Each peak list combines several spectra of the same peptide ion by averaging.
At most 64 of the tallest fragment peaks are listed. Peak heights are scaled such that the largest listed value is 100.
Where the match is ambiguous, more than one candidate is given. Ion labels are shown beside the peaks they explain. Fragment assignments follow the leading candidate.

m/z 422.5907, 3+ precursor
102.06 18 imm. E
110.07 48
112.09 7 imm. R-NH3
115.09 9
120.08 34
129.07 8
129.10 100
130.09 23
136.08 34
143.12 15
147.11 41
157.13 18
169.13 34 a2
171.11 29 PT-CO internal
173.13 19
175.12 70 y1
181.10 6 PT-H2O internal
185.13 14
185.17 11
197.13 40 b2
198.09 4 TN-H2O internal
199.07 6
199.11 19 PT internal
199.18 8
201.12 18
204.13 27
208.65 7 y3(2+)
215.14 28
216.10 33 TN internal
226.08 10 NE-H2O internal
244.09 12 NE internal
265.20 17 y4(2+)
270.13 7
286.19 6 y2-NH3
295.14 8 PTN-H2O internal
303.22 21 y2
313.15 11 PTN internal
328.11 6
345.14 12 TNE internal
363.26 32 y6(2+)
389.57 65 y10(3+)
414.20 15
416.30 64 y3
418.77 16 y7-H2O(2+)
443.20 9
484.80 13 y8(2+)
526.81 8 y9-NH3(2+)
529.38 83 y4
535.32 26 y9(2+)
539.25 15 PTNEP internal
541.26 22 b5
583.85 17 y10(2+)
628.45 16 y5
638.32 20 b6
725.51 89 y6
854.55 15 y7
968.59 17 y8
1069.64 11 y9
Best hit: VPTNEPVIIKR
Confidence: confident
Modified residues: none | Chemical formula: C57H100N16O16 | Theoretical neutral mass: 1264.7503 Da | Cleavages seen: 10 of 10 | Taxon: Escherichia coli

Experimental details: Sample species: Escherichia coli. Fragmentation was carried out by HCD.